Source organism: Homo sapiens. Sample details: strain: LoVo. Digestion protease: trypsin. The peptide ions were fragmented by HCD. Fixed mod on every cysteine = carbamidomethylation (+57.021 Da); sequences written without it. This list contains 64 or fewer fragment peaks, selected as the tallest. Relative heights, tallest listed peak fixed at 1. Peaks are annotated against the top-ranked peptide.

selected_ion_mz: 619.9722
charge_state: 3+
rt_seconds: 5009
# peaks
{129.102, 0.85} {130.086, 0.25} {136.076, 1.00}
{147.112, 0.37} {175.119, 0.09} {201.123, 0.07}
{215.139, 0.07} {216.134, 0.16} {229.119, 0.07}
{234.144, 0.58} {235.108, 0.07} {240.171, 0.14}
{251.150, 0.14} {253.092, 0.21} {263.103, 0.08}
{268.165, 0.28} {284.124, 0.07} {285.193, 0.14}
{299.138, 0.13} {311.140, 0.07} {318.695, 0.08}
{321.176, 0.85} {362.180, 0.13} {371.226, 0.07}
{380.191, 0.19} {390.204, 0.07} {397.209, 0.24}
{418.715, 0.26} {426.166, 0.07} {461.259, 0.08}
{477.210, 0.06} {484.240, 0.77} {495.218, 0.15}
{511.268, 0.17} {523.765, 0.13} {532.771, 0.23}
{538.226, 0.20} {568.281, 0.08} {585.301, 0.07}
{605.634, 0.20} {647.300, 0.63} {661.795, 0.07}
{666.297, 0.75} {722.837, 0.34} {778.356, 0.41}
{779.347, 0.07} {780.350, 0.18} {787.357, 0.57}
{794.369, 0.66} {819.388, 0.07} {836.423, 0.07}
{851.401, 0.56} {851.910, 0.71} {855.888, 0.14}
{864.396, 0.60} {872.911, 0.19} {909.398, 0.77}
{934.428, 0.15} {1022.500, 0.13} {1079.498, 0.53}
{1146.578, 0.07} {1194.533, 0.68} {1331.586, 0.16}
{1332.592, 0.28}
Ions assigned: 147.112 = y1 +K, 234.144 = y2 +S, 321.176 = y3 +S, 484.240 = y4 +Y, 647.300 = y5 +Y, 794.369 = y6 +F, 909.398 = y7 +D, 1079.498 = y9 +GL, 1194.533 = y10 +D, 1331.586 = y11 +H, 666.297 = y11^2, 722.837 = y12^2 +I, 787.357 = y13^2 +E, 851.401 = y14^2 +K, 285.193 = b2 +(+43.01)-IK, 390.204 = b6^2, 836.423 = b7 +G, 418.715 = b7^2, 532.771 = b9^2 +LD, 130.086 = y1-17, 216.134 = y2-18, 778.356 = y13-18^2, 268.165 = b2-17, 397.209 = b3-17, 819.388 = b7-17, 523.765 = b9-18^2, 129.102 = a1, 201.123 = LD-28 internal, 229.119 = LD internal, 235.108 = DF-28 internal, 251.150 = IH internal, 253.092 = HD internal, 263.103 = DF internal, 311.140 = FY internal, 362.180 = EIH-18 internal, 371.226 = KEI internal, 380.191 = EIH internal, 426.166 = DFY internal, 495.218 = EIHD internal, 136.076 = immonium Y, 851.910 = y14^2+i
What it could be: {"(+43.01)-IKEIHDGLDFYYSSK": "near certain"}
Formula: C85H124N20O27
Theoretical neutral mass: 1856.8945 Da
Error: +0.2 ppm
Bond coverage: 14 of 14
Taxon: Homo sapiens
Order not shown by the fragments: none